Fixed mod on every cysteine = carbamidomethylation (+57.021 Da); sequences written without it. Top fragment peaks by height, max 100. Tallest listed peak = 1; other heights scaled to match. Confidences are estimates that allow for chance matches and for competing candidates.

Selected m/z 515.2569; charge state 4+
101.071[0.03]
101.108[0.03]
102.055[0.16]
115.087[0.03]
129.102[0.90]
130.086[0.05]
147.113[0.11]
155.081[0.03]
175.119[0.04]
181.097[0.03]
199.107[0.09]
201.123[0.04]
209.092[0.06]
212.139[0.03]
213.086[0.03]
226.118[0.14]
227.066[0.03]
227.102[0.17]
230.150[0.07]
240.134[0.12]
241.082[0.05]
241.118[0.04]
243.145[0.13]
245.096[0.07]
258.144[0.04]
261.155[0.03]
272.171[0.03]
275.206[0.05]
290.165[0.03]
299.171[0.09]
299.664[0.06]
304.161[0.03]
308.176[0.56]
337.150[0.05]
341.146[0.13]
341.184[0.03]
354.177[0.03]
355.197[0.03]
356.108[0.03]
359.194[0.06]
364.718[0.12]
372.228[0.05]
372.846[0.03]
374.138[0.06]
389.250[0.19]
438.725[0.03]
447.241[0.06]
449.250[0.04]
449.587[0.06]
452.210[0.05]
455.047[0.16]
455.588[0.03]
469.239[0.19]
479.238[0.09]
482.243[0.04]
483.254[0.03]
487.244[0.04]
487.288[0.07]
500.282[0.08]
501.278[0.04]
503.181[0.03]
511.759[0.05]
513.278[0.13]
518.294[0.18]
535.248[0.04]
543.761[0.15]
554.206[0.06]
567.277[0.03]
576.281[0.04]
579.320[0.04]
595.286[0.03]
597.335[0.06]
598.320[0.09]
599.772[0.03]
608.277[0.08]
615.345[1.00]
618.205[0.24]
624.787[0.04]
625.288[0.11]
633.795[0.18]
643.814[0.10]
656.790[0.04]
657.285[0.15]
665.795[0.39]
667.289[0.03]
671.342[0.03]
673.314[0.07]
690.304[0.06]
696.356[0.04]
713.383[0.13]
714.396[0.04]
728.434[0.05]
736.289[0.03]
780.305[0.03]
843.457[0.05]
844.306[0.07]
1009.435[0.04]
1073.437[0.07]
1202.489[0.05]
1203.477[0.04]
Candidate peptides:
- KETKPEPM(ox)EEDLPENKK - almost certain, 99%
Precursor error: -0.1 ppm
Matched intensity: 73%
Observed mass: 2056.998 Da
Stretches of unproven order: K1-E2, P5-E6
What each peak is: 147.113 -> y1 | 275.206 -> y2 | 389.250 -> y3 | 518.294 -> y4 | 615.345 -> y5 | 308.176 -> y5++ | 728.434 -> y6 | 364.718 -> y6++ | 843.457 -> y7 | 624.787 -> y10++ | 673.314 -> y11++ | 567.277 -> y14+++ | 258.144 -> b2 | 359.194 -> b3 | 487.288 -> b4 | 713.383 -> b6 | 479.238 -> b8++ | 543.761 -> b9++ | 608.277 -> b10++ | 665.795 -> b11++ | 129.102 -> y1-H2O | 130.086 -> y1-NH3 | 372.228 -> y3-NH3 | 500.282 -> y4-H2O | 597.335 -> y5-H2O | 598.320 -> y5-NH3 | 299.171 -> y5-H2O++ | 299.664 -> y5-NH3++ | 240.134 -> b2-H2O | 241.118 -> b2-NH3 | 341.184 -> b3-H2O | 696.356 -> b6-NH3 | 535.248 -> b9-NH3++ | 599.772 -> b10-NH3++ | 656.790 -> b11-H2O++ | 657.285 -> b11-NH3++ | 101.108 -> a1 | 230.150 -> a2 | 199.107 -> int(PE-CO) | 209.092 -> int(PE-H2O) | 227.102 -> int(PE) | 243.145 -> int(NK) | 245.096 -> int(PM(ox)) | 341.146 -> int(PEN) | 355.197 -> int(KPE) | 374.138 -> int(EPM(ox)) | 469.239 -> int(PENK) | 503.181 -> int(EPM(ox)E) | 618.205 -> int(PM(ox)EED) | 102.055 -> Imm-E

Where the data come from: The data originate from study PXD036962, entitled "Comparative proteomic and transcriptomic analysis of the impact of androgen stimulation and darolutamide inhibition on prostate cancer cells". The origin of the sample is Homo sapiens. Androgen-sensitive VCaP prostate cancer cells were stimulated with the synthetic androgen R1881 and treated with the AR antagonist darolutamide, and profiled by label-free proteomics at two time points. The study compares protein responses with transcript responses to androgen stimulation and AR inhibition. VCaP cells lysed in 5% SDS, trypsin digestion (S-trap), high-pH reverse phase fractionation into 6 fractions, 2 h nanoLC-MS/MS on Q Exactive Plus, label-free quantification with MaxQuant. Sample details: strain: VCaP; material: prostate cancer cell line. Proteins were cut into peptides with trypsin. Fragmentation: HCD; instrument: Q Exactive Plus.